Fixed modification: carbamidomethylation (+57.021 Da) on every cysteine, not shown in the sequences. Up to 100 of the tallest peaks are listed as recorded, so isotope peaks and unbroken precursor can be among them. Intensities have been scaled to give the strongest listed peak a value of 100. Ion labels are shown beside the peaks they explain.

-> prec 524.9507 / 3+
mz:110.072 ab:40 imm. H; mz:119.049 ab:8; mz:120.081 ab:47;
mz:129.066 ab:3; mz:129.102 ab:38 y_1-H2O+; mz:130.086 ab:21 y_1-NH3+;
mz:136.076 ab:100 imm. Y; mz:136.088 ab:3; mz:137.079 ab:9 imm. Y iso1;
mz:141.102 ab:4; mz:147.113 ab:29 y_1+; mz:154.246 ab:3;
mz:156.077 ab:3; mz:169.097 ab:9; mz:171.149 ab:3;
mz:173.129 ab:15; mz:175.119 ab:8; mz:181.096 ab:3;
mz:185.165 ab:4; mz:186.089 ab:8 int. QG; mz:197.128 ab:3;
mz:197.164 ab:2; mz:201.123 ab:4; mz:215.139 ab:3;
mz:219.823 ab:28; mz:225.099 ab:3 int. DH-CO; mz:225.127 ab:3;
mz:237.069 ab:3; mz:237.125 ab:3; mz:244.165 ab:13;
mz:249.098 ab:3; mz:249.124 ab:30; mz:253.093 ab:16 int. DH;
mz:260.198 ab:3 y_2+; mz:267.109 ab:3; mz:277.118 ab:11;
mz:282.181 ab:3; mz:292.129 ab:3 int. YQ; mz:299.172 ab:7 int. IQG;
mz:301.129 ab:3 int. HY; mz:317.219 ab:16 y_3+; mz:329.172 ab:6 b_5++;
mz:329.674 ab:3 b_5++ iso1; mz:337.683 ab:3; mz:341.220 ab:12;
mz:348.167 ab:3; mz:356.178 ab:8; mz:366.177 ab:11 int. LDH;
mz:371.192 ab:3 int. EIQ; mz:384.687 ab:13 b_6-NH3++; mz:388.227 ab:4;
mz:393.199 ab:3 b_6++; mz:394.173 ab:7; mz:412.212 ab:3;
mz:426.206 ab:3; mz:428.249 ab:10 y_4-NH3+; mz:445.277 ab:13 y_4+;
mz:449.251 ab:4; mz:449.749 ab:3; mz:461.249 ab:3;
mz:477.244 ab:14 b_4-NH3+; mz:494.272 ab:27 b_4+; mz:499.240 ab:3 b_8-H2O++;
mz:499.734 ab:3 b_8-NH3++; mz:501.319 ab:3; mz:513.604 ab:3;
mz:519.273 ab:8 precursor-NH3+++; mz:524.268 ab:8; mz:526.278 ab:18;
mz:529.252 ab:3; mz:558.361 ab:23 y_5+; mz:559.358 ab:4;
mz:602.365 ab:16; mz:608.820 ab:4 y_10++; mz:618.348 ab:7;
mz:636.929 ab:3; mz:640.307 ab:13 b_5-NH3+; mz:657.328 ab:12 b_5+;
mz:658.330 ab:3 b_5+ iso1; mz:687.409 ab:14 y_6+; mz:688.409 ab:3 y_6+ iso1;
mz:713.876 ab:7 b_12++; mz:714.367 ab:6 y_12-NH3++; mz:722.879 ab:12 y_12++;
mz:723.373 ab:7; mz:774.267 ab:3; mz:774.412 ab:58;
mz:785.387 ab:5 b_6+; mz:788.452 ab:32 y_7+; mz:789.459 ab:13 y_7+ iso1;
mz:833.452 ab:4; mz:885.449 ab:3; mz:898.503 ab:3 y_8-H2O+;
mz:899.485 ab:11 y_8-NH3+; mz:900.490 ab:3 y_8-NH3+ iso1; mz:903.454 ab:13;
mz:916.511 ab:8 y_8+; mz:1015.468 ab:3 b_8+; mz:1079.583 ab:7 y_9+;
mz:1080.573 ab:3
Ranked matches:
#1 KLDHYQTEIQGLK: firm
Chemical formula: C70H113N19O22
Monoisotopic mass: 1571.8308 Da
Error: -0.3 ppm
Share of listed intensity explained: 58%
Backbone bonds with an ion: 11 of 12
Taxon: Drosophila melanogaster
Residues the ladder does not order: L2-D3

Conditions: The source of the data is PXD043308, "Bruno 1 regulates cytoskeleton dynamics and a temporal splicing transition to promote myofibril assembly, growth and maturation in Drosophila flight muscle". The sample is from Drosophila melanogaster. Cleavage enzyme: trypsin. MS/MS on Q Exactive HF, fragmentation by HCD.